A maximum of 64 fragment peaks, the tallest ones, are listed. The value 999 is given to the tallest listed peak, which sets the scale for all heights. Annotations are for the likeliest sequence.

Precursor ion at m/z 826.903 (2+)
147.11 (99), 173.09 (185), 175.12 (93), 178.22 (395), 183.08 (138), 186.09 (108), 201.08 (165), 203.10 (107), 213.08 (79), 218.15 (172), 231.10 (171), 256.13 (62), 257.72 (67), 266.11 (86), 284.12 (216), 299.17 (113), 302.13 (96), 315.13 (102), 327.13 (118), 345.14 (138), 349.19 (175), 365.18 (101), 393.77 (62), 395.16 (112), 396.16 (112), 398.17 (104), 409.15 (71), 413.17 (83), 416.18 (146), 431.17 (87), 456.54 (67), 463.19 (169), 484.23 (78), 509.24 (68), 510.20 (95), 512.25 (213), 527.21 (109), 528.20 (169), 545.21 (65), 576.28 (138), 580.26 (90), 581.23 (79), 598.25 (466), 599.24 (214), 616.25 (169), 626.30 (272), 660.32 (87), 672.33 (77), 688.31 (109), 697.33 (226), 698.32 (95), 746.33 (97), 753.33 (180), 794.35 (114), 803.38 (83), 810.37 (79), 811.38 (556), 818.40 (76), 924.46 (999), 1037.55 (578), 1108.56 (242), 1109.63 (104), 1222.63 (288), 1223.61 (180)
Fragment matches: 147.11 = y1; 218.15 = y2; 349.19 = y3; 512.25 = y4; 626.30 = y5; 697.33 = y6; 811.38 = y7; 924.46 = y8; 1037.55 = y9; 1108.56 = y10; 1222.63 = y11; 201.08 = b2; 302.13 = b3; 431.17 = b4; 616.25 = b6; 794.35 = y7-NH3; 183.08 = b2-H2O; 284.12 = b3-H2O; 413.17 = b4-H2O; 527.21 = b5-H2O; 528.20 = b5-NH3; 598.25 = b6-H2O; 599.24 = b6-NH3; 173.09 = a2; 818.40 = prec-NH3^2+; 186.09 = int. NA; 203.10 = int. TE-CO; 231.10 = int. TE; 299.17 = int. NAI; 315.13 = int. ENA; 409.15 = int. NYM; 416.18 = int. ATEN; 463.19 = int. NANY
Peptide: EATENAILNANYMAK (confidence 0.99)
PTMs: none
Elemental formula: C70H113N19O25S
Monoisotopic mass: 1651.7876 Da
Explained intensity: 68%
Backbone bonds with an ion: 13 of 14
Observed mass: 1651.791 Da

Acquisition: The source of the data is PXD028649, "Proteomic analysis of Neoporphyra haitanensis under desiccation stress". Species sampled: Pyropia haitanensis. Enzyme: trypsin. Setup: Orbitrap Fusion Lumos, HCD.